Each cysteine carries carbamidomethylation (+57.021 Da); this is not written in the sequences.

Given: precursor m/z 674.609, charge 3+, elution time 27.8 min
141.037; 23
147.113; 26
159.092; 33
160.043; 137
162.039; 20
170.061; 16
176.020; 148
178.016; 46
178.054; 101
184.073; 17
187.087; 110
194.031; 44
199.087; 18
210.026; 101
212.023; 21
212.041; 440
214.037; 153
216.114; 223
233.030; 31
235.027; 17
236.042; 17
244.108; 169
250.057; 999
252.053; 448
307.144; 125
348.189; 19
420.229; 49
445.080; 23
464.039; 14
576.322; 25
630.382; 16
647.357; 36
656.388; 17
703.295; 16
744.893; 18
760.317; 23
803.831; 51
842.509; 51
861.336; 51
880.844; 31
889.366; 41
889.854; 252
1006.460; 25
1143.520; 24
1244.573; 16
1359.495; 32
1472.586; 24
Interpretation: GWGN(deam)SDCTHDEDAGVICK
Match confidence: likely, 75%
Alternatives: GWGNSDCTHDEDAGVICK isolated at M+1 [unlikely, 25%]
Either deamidation, or the instrument picked a heavier isotope.
Protein: Lysyl oxidase homolog 3 (LOXL3, P58215); Location: 128-145; Protein's organism: Homo sapiens; Neutral mass: 2020.805 Da
Fragment annotation (first sequence):
ion	m/z
y1	147.11
immonium W	159.09
a2	216.11
b2	244.11
y2	307.14
y3	420.23
y5	576.32
y6	647.36
y13²⁺	760.32
y14²⁺	803.83
y15²⁺	861.34
y16-H2O²⁺	880.84
y16²⁺	889.85
y9	1006.46
y10	1143.52
y11	1244.57

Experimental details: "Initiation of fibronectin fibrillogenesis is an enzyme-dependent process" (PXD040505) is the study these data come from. The sample comes from Homo sapiens. Proteins reduced with DTT, alkylated with iodoacetamide, trypsin digested in solution or in gel; C18 desalting; reverse-phase nanoLC on a Reprosil capillary; Q Exactive Plus or HF, positive mode, top 10 or top 18 HCD; MaxQuant or Andromeda search with lysine oxidation as a variable modification. Proteins were digested with trypsin. Tandem mass spectra were obtained by HCD.